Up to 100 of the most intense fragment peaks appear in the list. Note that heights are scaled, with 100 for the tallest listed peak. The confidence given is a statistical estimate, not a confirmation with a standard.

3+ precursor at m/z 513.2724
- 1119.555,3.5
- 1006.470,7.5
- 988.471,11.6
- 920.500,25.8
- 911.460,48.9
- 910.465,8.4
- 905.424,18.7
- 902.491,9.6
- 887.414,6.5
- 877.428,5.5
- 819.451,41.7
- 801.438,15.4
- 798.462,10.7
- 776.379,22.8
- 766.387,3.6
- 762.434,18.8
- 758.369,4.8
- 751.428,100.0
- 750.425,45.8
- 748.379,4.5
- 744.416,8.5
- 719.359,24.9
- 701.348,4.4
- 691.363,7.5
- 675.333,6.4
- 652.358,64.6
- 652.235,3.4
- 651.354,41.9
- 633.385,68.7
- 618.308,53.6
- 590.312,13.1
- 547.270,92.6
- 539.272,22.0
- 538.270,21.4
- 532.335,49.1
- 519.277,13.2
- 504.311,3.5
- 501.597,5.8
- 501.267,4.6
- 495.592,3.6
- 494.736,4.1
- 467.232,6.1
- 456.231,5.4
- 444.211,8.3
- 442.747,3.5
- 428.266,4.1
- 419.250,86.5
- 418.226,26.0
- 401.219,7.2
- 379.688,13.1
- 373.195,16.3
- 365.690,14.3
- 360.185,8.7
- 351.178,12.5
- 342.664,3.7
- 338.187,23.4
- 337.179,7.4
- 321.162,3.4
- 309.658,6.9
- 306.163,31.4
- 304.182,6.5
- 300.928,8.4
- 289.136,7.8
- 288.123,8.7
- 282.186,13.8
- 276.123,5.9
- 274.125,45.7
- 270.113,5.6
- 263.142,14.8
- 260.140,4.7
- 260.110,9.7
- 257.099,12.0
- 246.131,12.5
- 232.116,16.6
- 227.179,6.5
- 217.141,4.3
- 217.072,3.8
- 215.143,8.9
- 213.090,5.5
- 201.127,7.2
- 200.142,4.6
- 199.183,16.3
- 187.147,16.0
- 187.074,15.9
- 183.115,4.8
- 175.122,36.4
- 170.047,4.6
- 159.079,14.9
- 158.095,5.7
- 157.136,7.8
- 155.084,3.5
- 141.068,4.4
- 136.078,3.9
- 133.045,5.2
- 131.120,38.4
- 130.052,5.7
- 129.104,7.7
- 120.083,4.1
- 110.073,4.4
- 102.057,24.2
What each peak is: 547.27 b4, 419.25 y3, 633.39 y5, 618.31 b5, 532.34 y4, 819.45 y7, 175.12 y1, 306.16 y2, 418.23 b3, 920.50 y8, 719.36 b6, 102.06 immonium E, 776.38 b7, 762.43 y6, 905.42 b8, 199.18 int(LL-CO), 187.15 int(TL-CO), 187.07 int(GE), 801.44 y7-H2O, 159.08 int(TG), 519.28 a4, 379.69 b7-H2O++, 590.31 a5, 351.18 b6-H2O++, 988.47 b9-H2O, 902.49 y8-H2O, 215.14 int(TL), 360.19 b6++, 288.12 int(TGE), 744.42 y6-H2O, 444.21 b8-H2O++, 289.14 y2-NH3, 691.36 a6, 1006.47 b9, 309.66 b5++, 887.41 b8-H2O, 227.18 int(LL), 304.18 b2, 158.10 y1-NH3, 270.11 int(TGE-H2O), 877.43 a8, 758.37 b7-H2O, 748.38 a7, 701.35 b6-H2O, 141.07 int(TG-H2O), 120.08 immonium F, 494.74 b9-H2O++, 1119.56 b10
Proposed peptide: RFNEATGETLLMR (99%)
Mods: none
Chemical formula: C65H108N20O21S
Calculated monoisotopic mass: 1536.7719 Da
Precursor error: +15.3 ppm
Intensity explained: 55%
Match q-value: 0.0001
Order not shown by the fragments: R1-F2
Likely interfering peptide: IC(cam)VLAEYR, 2+, precursor 512.28. Ions: 274.13 b2, 338.19 y2, 373.20 b3, 467.23 y3, 538.27 y4, 651.35 y5, 750.43 y6

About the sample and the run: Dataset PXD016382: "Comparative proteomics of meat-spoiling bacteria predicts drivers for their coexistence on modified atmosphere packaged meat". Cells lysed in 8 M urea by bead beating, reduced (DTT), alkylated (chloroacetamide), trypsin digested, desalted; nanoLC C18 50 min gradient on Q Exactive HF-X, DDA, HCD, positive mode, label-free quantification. Experimental condition: material: bacterial cells; medium: meat simulation medium; time: exponential growth phase. Digestion of the proteins employed trypsin. Acquisition details: instrument Q Exactive HF-X, fragmentation HCD.